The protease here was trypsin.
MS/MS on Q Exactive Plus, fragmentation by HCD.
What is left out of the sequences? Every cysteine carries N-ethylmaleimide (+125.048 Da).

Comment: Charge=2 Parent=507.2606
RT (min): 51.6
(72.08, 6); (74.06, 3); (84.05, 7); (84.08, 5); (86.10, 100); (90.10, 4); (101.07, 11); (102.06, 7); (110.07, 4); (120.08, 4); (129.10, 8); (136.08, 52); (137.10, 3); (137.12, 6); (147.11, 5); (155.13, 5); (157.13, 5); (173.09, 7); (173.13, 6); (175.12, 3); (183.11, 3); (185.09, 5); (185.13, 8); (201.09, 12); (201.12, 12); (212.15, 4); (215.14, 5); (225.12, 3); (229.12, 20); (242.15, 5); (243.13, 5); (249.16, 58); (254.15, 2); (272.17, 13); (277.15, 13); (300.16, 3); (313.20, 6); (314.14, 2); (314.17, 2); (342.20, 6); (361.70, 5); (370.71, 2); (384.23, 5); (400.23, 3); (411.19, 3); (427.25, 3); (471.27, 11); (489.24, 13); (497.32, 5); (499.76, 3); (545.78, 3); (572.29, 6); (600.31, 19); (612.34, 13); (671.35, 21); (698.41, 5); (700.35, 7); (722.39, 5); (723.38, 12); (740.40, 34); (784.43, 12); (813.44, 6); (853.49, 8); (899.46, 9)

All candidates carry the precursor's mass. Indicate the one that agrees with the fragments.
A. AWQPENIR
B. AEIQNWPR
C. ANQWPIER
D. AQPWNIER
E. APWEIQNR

AEIQNWPR, option B.

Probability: 90%
Matched peaks: y1 = 175.12, y2 = 272.17, y4 = 572.29, y5 = 700.35, y6 = 813.44, b2 = 201.09, b3 = 314.17, a2 = 173.09, immonium E-H2O = 84.05, immonium L/I = 86.10, immonium Q = 101.07, immonium E = 102.06
Likely interfering peptide: IDLAEAQPR, 2+, precursor 506.78. Ions: b2 = 229.12, b3 = 342.20, y3 = 400.23, y4 = 471.27, y5 = 600.31, y6 = 671.35, y7 = 784.43, y8 = 899.46